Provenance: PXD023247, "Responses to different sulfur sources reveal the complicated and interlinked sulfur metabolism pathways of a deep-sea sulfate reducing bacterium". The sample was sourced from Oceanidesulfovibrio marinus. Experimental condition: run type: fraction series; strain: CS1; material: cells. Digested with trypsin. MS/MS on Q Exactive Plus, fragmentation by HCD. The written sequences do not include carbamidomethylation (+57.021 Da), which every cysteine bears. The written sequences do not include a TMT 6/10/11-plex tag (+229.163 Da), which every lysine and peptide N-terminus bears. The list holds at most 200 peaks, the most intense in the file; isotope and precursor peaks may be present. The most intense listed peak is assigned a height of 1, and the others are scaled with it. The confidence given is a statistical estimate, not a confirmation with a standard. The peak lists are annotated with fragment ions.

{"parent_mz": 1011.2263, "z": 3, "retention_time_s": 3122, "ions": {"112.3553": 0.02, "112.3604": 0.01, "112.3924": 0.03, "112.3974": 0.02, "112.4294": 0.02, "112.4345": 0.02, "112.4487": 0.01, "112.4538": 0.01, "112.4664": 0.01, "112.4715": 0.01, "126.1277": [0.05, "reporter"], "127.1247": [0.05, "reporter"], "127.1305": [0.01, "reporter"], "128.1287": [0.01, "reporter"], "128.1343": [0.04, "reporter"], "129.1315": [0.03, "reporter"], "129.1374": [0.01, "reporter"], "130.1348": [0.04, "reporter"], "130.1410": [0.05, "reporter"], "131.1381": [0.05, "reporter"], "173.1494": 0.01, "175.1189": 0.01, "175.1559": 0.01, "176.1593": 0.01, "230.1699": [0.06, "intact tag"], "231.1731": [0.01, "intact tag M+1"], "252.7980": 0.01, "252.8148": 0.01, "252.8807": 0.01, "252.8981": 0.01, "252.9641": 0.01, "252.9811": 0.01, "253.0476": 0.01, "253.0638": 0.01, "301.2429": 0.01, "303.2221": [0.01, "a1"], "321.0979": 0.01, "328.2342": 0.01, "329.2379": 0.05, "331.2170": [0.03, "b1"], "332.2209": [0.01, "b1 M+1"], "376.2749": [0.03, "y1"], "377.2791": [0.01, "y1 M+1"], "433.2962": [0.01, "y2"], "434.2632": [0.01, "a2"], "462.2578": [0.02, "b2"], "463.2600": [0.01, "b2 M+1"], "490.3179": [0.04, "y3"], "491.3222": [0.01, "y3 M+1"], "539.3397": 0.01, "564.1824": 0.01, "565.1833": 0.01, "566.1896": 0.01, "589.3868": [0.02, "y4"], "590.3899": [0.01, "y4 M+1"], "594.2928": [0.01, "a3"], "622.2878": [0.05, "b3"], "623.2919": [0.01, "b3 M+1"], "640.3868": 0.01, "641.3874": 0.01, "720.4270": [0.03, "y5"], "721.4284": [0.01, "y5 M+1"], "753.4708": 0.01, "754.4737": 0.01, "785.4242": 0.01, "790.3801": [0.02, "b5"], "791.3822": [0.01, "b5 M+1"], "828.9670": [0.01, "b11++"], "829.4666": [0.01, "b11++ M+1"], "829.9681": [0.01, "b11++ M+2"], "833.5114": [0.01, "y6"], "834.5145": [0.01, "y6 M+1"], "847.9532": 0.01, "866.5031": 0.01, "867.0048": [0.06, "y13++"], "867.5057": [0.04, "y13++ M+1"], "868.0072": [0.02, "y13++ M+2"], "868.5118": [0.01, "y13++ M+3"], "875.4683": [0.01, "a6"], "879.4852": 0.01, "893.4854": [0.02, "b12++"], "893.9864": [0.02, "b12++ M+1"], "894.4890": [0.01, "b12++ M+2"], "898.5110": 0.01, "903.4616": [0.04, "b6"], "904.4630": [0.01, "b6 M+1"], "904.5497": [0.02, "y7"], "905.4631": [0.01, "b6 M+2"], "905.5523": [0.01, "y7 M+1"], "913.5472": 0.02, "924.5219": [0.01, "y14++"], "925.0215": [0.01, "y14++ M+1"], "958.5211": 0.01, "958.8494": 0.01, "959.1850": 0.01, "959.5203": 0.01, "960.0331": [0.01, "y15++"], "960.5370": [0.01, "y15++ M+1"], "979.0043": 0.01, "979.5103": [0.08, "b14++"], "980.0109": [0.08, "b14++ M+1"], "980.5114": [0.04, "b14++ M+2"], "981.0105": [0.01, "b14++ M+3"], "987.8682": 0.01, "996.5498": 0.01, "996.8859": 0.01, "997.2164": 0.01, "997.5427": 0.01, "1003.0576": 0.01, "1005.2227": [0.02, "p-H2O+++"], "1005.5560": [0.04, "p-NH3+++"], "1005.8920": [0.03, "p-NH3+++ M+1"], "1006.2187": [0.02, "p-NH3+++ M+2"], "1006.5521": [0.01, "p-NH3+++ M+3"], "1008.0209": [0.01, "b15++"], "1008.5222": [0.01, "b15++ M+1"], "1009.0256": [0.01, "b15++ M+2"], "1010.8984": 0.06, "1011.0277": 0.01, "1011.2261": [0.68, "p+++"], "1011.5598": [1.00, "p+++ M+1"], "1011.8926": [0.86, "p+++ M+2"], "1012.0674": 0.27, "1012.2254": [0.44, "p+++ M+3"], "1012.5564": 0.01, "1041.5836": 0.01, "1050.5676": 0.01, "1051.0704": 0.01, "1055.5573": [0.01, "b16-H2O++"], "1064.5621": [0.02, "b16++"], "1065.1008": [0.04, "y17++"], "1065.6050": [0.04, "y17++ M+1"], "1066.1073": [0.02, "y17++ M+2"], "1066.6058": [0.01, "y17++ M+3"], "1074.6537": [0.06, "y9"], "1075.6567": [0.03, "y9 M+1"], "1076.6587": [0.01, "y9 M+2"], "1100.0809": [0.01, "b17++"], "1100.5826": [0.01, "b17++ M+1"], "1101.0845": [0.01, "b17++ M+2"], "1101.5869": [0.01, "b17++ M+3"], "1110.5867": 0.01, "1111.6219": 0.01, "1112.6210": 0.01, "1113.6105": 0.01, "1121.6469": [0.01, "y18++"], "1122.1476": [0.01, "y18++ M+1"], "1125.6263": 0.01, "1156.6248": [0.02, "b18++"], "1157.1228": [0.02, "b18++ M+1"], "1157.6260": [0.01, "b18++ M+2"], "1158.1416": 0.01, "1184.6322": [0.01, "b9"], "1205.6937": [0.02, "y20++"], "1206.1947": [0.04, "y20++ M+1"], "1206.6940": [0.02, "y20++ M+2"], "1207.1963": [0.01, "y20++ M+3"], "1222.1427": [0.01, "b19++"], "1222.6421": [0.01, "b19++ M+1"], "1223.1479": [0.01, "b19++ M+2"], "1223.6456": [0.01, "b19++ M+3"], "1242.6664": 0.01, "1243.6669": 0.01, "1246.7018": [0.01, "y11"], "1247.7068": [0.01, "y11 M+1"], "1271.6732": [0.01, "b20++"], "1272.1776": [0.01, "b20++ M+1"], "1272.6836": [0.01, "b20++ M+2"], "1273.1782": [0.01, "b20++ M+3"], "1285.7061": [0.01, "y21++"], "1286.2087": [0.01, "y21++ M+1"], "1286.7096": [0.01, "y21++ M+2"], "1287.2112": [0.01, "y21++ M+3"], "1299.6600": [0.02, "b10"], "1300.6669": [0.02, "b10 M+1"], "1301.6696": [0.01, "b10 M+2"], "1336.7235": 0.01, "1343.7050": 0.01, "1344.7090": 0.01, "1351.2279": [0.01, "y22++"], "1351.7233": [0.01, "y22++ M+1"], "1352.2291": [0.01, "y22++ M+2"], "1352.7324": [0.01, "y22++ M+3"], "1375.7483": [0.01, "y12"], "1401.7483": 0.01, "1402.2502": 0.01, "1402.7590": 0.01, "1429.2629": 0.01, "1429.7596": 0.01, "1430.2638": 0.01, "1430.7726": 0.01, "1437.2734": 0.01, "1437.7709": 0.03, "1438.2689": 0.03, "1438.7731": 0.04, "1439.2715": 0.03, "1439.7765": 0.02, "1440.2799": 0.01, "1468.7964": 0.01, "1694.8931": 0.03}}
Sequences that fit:
1. TMCPALPLADKEGDGIAIMVGGK, high
Modified residues: only the fixed ones
Chemical formula: C124[13C]12H230N29[15N]3O38S3
Monoisotopic mass: 3030.6525 Da
Error: +1.5 ppm
Intensity explained: 82%
Source protein: Dissimilatory-type sulfite reductase subunit beta (dsrB, A0A6P1ZKV4)
Location: 266-288
Organism: Oceanidesulfovibrio marinus
Neutral mass: 3030.657 Da
Cleavage: one end was not made by the enzyme
Stretches of unproven order: P4-A5, P7-L8, G13-D14